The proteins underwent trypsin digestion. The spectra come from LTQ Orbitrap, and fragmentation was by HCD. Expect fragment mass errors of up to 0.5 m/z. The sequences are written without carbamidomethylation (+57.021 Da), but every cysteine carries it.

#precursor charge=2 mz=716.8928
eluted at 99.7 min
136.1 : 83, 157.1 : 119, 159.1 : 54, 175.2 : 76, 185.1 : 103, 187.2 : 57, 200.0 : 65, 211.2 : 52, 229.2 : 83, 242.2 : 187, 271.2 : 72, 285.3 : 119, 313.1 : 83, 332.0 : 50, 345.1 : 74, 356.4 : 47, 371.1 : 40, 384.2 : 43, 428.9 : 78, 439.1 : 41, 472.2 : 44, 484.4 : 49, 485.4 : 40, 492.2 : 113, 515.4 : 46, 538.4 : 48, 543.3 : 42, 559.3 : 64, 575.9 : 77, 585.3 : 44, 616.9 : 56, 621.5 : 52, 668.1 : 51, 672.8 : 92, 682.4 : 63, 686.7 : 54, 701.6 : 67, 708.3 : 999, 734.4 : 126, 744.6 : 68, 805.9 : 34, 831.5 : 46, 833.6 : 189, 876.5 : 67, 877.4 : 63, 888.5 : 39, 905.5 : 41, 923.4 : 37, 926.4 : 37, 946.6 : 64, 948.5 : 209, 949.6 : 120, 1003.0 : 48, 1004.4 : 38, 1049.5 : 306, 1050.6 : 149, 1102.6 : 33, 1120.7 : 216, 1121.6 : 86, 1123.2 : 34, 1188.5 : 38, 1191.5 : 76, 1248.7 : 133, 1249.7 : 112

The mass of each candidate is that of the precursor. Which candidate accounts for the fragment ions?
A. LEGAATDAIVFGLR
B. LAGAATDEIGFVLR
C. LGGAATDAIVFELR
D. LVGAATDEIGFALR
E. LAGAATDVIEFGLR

The answer is E.

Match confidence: confident, 99%
Peak labels: 157.1 a2 or y1-H2O | 175.2 y1 | 185.1 b2 | 242.2 b3 | 271.2 y2-NH3 | 285.3 a4 | 313.1 b4 | 345.1 y3 | 356.4 a5 | 384.2 b5 | 492.2 y4 | 708.3 prec-H2O 2+ | 734.4 y6 | 833.6 y7 | 923.4 b10-H2O | 948.5 y8 | 949.6 y8 M+1 | 1049.5 y9 | 1050.6 y9 M+1 | 1102.6 y10-H2O | 1120.7 y10 | 1121.6 y10 M+1 | 1248.7 y12 | 1249.7 y12 M+1